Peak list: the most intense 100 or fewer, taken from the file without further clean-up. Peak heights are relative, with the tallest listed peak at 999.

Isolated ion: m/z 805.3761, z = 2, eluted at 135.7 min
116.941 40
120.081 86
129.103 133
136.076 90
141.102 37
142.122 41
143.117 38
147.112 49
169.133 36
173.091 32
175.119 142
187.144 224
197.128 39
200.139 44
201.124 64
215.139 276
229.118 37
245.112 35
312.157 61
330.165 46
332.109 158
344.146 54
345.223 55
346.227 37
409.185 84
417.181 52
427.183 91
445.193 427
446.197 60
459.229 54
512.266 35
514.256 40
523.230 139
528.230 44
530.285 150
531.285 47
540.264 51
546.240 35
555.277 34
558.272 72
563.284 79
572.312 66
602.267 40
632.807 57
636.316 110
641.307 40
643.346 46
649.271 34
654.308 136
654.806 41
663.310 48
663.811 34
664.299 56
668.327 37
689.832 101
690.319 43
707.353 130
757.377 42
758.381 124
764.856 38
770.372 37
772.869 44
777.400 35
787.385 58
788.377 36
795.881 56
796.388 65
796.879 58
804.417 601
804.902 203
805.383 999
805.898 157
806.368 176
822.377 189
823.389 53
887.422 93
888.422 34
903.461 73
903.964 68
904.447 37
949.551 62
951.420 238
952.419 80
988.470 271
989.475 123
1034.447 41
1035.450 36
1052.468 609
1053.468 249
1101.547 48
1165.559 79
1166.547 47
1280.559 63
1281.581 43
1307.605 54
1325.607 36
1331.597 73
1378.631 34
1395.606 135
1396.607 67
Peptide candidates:
1. LTDDITEDALNSM[Oxidation]R, very strong
Bond coverage: 11 of 13 | Measured neutral mass: 1608.738 Da | Specificity: one end was not made by the enzyme | Order not fixed by the main ion series: L1-T2, S12-M13
Interpreted peaks: y9 at 1052.468 | b4 at 445.193 | b2 at 215.139 | y9-CH4SO at 988.470 | y9 iso1 at 1053.468 | y8 at 951.420 | a2 at 187.144 | y7 at 822.377 | internal-TDD at 332.109 | a5 at 530.285 | y1 at 175.119 | y4 at 523.230 | y12 at 1395.606 | y6 at 707.353 | y7-CH4SO at 758.381 | y9-CH4SO iso1 at 989.475 | y5 at 636.316 | y8-CH4SO at 887.422 | b4-H2O at 427.183 | y3 at 409.185 | y8 iso1 at 952.419 | y10 at 1165.559 | b5 at 558.272 | y12 iso1 at 1396.607 | y5-CH4SO at 572.312 | internal-DI-CO at 201.124 | y11 at 1280.559 | b3-H2O at 312.157 | b4 iso1 at 446.197 | y4-CH4SO at 459.229 | internal-DDI at 344.146 | b5-H2O at 540.264 | y10-CH4SO at 1101.547 | a5 iso1 at 531.285 | b3 at 330.165 | y6-NH3 at 690.319 | y9-H2O at 1034.447 | b6-H2O at 641.307 | b2-H2O at 197.128 | internal-DI at 229.118 | b7-H2O at 770.372 | b7 at 788.377 | y9-H2O iso1 at 1035.450 | y8-CH4SO iso1 at 888.422

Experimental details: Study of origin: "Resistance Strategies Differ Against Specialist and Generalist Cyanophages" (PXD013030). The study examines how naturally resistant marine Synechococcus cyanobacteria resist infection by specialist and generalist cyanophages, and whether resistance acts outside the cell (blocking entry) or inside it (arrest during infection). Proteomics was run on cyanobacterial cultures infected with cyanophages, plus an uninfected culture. Sample conditions: organism: Synechococcus; treatment: cyanophage infection. Digestion was done with trypsin. Fragmentation by HCD; spectra measured on Q Exactive.